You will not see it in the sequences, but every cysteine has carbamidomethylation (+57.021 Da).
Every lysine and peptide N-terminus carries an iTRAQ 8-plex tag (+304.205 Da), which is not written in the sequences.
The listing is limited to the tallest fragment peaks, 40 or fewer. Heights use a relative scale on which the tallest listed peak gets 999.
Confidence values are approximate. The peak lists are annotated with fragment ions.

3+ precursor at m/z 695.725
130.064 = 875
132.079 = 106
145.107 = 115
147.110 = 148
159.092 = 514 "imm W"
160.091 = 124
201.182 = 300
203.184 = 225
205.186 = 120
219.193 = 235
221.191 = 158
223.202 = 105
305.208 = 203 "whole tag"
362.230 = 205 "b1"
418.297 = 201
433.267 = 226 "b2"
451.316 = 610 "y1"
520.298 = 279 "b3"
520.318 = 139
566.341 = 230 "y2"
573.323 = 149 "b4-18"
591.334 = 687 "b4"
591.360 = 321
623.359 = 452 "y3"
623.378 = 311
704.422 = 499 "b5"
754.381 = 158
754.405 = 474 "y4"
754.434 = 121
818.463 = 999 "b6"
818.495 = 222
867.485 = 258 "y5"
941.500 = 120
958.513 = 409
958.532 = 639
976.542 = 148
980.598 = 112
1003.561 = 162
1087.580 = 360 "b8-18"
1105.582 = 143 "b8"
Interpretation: GASAINWTLIMGDK (99%)
Modifications: only the fixed ones
Elemental formula: C79[13C]14H153N23[15N]2O26S
Calculated monoisotopic mass: 2084.1550 Da
Intensity explained: 53%
Bonds covered: 12 of 13
Residues whose order the peaks leave open: W7-T8

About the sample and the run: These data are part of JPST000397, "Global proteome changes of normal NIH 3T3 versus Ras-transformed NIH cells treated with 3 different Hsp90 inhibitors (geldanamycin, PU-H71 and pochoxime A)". Source species: Mus musculus. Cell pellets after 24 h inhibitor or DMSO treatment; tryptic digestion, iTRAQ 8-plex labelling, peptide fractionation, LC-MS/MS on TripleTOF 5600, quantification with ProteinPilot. Experimental condition: material: cultured fibroblast cells; time: 24 h treatment; medium: DMEM with 10% fetal bovine serum; mixed in run: normal NIH-3T3 and Ras-transformed NIH-3T3 cells treated with vehicle (DMSO), geldanamycin, PU-H71 or pochoxime A. The digest was prepared with trypsin. The mass spectrometer was TripleTOF 5600.